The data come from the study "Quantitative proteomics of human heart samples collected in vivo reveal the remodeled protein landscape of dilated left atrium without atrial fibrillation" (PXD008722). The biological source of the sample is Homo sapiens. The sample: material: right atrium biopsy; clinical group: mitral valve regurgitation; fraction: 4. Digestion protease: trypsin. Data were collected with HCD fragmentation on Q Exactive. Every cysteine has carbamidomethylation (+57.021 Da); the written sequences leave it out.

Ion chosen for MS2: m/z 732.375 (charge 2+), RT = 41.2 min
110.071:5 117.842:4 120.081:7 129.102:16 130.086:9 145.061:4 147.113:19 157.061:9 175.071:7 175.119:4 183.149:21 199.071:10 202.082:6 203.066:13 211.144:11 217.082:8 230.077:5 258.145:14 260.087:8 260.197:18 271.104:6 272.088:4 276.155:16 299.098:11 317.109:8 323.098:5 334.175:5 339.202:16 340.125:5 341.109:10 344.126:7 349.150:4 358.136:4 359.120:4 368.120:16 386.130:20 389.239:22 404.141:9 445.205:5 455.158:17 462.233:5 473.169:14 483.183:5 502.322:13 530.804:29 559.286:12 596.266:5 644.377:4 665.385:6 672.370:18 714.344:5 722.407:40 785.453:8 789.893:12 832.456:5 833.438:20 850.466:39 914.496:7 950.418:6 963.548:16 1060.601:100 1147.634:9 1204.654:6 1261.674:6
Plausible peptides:
  SN[+0.9840]GGSPIQGYIIEK - 98%
Mods: deamidation on N2; Calculated monoisotopic mass: 1462.7304 Da; Matched intensity: 74%; Cleavages seen: 12 of 13; Taxon: Homo sapiens; Measured neutral mass: 1462.735 Da
Ions assigned:
129.102,y1-H2O
130.086,y1-NH3
145.061,int GS
147.113,y1
175.071,a2
183.149,int PI-CO
202.082,int GGS
203.066,b2
211.144,int PI
230.077,int N[+0.9840]GG
258.145,y2-H2O
260.087,b3
276.155,y2
299.098,b4-H2O
317.109,b4
334.175,int GYI
339.202,int PIQ
349.150,int QGY
386.130,b5-H2O
389.239,y3
404.141,b5
462.233,int IQGY
483.183,b6-H2O
502.322,y4
530.804,y9^2+
559.286,int PIQGY
596.266,b7-H2O
665.385,y5
672.370,int PIQGYI
722.407,y6
832.456,y7-H2O
833.438,y7-NH3
850.466,y7
963.548,y8
1060.601,y9
1147.634,y10
1204.654,y11
1261.674,y12